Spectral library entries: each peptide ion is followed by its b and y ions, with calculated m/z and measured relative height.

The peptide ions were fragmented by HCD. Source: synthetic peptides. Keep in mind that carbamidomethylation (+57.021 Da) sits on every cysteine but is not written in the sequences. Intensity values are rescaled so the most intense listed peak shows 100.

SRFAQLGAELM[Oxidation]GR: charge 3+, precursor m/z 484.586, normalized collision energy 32
-----
175.119/8.0 <y1>
231.627/2.0 <b4^2>
232.140/15.0 <y2>
244.140/4.0 <b2>
246.634/5.0 <y4^2>
295.656/10.0 <b5^2>
346.673/3.0 <y6^2>
352.198/4.0 <b6^2>
379.176/21.0 <y3>
380.709/3.0 <b7^2>
391.209/6.0 <b3>
462.246/27.0 <b4>
492.260/42.0 <y4>
590.305/100.0 <b5>
621.302/42.0 <y5>
692.340/26.0 <y6>
703.389/14.0 <b6>
749.361/49.0 <y7>
760.410/34.0 <b7>
831.447/12.0 <b8>
862.445/7.0 <y8>
960.490/10.0 <b9>
-----

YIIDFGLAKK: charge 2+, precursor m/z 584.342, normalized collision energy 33
-----
147.113/7.0 <y1>
275.208/18.0 <y2>
277.155/56.0 <b2>
332.213/2.0 <y6^2>
346.245/18.0 <y3>
389.727/1.0 <y7^2>
390.239/2.0 <b3>
446.269/10.0 <y8^2>
459.329/4.0 <y4>
502.811/6.0 <y9^2>
505.266/5.0 <b4>
516.350/16.0 <y5>
663.419/42.0 <y6>
778.446/49.0 <y7>
891.530/100.0 <y8>
1004.614/9.0 <y9>
-----

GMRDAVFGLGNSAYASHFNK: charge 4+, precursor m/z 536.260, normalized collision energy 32
-----
131.081/3.0 <y2^2>
147.113/12.0 <y1>
173.089/2.0 <b3^2>
261.156/12.0 <y2>
266.121/2.0 <b5^2>
315.655/1.0 <b6^2>
316.661/2.0 <y5^2>
345.170/4.0 <b3>
352.180/1.0 <y6^2>
408.224/15.0 <y3>
417.700/1.0 <b8^2>
433.711/9.0 <y7^2>
436.883/1.0 <y12^3>
460.197/8.0 <b4>
469.230/7.0 <y8^2>
504.913/2.0 <y14^3>
512.746/14.0 <y9^2>
531.234/39.0 <b5>
545.283/14.0 <y4>
569.767/9.0 <y10^2>
598.278/44.0 <y11^2>
630.303/100.0 <b6>
632.315/30.0 <y5>
654.820/12.0 <y12^2>
683.331/27.0 <y13^2>
703.352/38.0 <y6>
756.865/8.0 <y14^2>
777.371/16.0 <b7>
806.399/5.0 <y15^2>
834.393/51.0 <b8>
866.416/44.0 <y7>
937.453/20.0 <y8>
947.477/3.0 <b9>
1004.498/1.0 <b10>
1024.485/14.0 <y9>
1138.528/2.0 <y10>
1195.549/8.0 <y11>
-----

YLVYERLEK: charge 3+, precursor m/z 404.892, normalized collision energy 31
-----
147.113/16.0 <y1>
276.155/3.0 <y2>
277.155/12.0 <b2>
337.695/2.0 <y5^2>
389.239/2.0 <y3>
419.227/37.0 <y6^2>
468.761/42.0 <y7^2>
469.261/21.0 <b7^2>
525.303/9.0 <y8^2>
545.341/11.0 <y4>
674.383/40.0 <y5>
837.446/100.0 <y6>
936.515/10.0 <y7>
937.514/5.0 <b7>
-----

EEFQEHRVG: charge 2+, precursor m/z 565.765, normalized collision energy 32
-----
259.092/48.0 <b2>
331.209/44.0 <y3>
363.188/13.0 <y6^2>
406.161/4.0 <b3>
436.722/55.0 <y7^2>
468.268/100.0 <y4>
478.715/8.0 <b7^2>
501.244/11.0 <y8^2>
597.310/91.0 <y5>
725.369/82.0 <y6>
872.437/72.0 <y7>
-----

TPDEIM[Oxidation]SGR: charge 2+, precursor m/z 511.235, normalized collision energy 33
-----
175.119/2.0 <y1>
199.108/12.0 <b2>
232.140/2.0 <y2>
290.150/2.0 <y5^2>
314.135/7.0 <b3>
319.172/8.0 <y3>
443.177/8.0 <b4>
460.711/100.0 <y8^2>
466.208/18.0 <y4>
556.261/2.0 <b5>
579.292/18.0 <y5>
708.334/16.0 <y6>
823.361/37.0 <y7>
920.414/8.0 <y8>
-----

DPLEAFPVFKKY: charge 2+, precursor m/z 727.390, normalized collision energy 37
-----
182.081/25.0 <y1>
213.087/100.0 <b2>
310.176/69.0 <y2>
326.171/75.0 <b3>
438.271/47.0 <y3>
455.214/57.0 <b4>
526.251/59.0 <b5>
585.340/30.0 <y4>
673.319/17.0 <b6>
781.461/60.0 <y6>
928.529/18.0 <y7>
999.566/21.0 <y8>
1128.609/24.0 <y9>
1241.693/10.0 <y10>
-----

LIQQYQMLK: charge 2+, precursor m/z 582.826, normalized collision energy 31
-----
147.113/29.0 <y1>
227.175/31.0 <b2>
260.197/13.0 <y2>
355.234/9.0 <b3>
391.237/23.0 <y3>
469.742/12.0 <y7^2>
519.296/16.0 <y4>
526.284/4.0 <y8^2>
682.359/38.0 <y5>
810.418/48.0 <y6>
938.476/100.0 <y7>
1051.560/11.0 <y8>
-----

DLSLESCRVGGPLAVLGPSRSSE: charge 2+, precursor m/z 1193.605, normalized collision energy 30
-----
229.118/2.0 <b2>
316.150/3.0 <b3>
662.310/4.0 <y6>
719.332/8.0 <y7>
791.439/3.0 <y16^2>
832.416/6.0 <y8>
871.454/2.0 <y17^2>
914.970/26.0 <y18^2>
931.484/3.0 <y9>
961.441/3.0 <b8>
979.492/2.0 <y19^2>
1002.521/2.0 <y10>
1033.047/6.0 <b20^2>
1036.034/2.0 <y20^2>
1060.509/2.0 <b9>
1076.563/3.0 <b21^2>
1079.550/7.0 <y21^2>
1117.531/2.0 <b10>
1120.079/7.0 <b22^2>
1136.092/100.0 <y22^2>
1326.701/4.0 <y14>
-----

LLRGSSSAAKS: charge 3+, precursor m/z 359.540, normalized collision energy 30
-----
106.050/27.0 <y1>
232.129/9.5 <y5^2>
234.145/100.0 <y2>
305.182/71.6 <y3>
376.219/70.3 <y4>
383.277/14.9 <b3>
425.723/16.2 <y9^2>
440.298/10.8 <b4>
463.251/45.9 <y5>
482.265/60.8 <y10^2>
527.330/48.7 <b5>
614.362/44.6 <b6>
701.394/31.1 <b7>
772.431/17.6 <b8>
-----

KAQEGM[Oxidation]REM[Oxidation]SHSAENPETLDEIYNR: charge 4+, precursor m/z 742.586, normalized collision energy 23
-----
175.119/3.7 <y1>
289.162/8.6 <y2>
452.225/24.7 <y3>
461.735/3.7 <y7^2>
512.259/7.4 <y8^2>
535.565/6.2 <b14^3>
565.309/17.3 <y4>
573.579/24.7 <b15^3>
605.930/8.6 <b16^3>
625.307/28.4 <y10^2>
648.944/49.4 <b17^3>
682.328/3.7 <y11^2>
682.627/37.0 <b18^3>
694.352/18.5 <y5>
720.321/6.2 <b19^3>
738.322/100.0 <b13^2>
758.664/28.4 <b20^3>
801.678/22.2 <b21^3>
802.843/11.1 <b14^2>
809.379/48.1 <y6>
839.372/3.7 <b22^3>
859.865/53.1 <b15^2>
922.463/18.5 <y7>
972.912/14.8 <b17^2>
1023.511/29.6 <y8>
-----

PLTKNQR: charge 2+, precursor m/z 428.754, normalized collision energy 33
-----
175.119/97.0 <y1>
211.144/15.0 <b2>
303.178/8.0 <y2>
312.192/6.0 <b3>
380.227/10.0 <y6^2>
417.220/18.0 <y3>
545.315/23.0 <y4>
646.363/100.0 <y5>
759.447/47.0 <y6>
-----

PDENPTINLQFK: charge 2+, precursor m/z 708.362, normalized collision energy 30
-----
147.113/6.0 <y1>
213.087/39.0 <b2>
294.181/18.0 <y2>
342.130/31.0 <b3>
422.240/8.0 <y3>
456.173/41.0 <b4>
480.779/10.0 <y8^2>
535.324/7.0 <y4>
553.225/3.0 <b5>
649.367/27.0 <y5>
654.273/3.0 <b6>
762.451/11.0 <y6>
767.357/4.0 <b7>
863.499/13.0 <y7>
881.400/3.0 <b8>
960.551/100.0 <y8>
994.484/3.0 <b9>
1074.594/19.0 <y9>
1122.543/2.0 <b10>
1203.637/12.0 <y10>
1318.664/12.0 <y11>
-----